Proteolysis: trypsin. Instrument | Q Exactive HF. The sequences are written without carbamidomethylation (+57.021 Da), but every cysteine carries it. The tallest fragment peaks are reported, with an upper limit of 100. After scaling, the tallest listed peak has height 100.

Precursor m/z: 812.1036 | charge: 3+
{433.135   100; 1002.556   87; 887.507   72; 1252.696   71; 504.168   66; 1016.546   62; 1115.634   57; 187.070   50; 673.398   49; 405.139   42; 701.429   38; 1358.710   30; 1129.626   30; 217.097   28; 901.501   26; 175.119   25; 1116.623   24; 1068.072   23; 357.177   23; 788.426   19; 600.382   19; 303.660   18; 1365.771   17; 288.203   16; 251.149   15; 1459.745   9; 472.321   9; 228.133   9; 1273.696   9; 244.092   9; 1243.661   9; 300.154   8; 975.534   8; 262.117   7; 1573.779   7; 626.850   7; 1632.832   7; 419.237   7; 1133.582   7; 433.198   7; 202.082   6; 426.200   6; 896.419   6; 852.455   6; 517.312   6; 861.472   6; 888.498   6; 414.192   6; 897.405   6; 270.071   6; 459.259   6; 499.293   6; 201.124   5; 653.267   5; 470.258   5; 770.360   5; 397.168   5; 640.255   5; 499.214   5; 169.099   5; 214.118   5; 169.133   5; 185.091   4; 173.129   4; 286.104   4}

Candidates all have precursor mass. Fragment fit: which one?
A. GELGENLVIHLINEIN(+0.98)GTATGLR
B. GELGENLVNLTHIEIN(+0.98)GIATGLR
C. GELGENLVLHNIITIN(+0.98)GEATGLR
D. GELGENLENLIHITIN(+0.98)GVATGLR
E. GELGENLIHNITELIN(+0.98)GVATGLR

GELGENLENLIHITIN(+0.98)GVATGLR, choice D. Ion types: b and y; matched: 8 for A, 9 for B, 8 for C, 16 for D and 11 for E.

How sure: confident
Annotated peaks: y1 at 175.119 | y2 at 288.203 | y5 at 517.312 | y7 at 673.398 | y8 at 788.426 | y9 at 901.501 | y10 at 1002.556 | y11 at 1115.634 | y12 at 1252.696 | y12^2 at 626.850 | y13 at 1365.771 | y16^2 at 861.472 | y20^2 at 1068.072 | b2 at 187.070 | b3 at 300.154 | b4 at 357.177 | y5-H2O at 499.293 | internal GVA at 228.133 | internal LENL at 470.258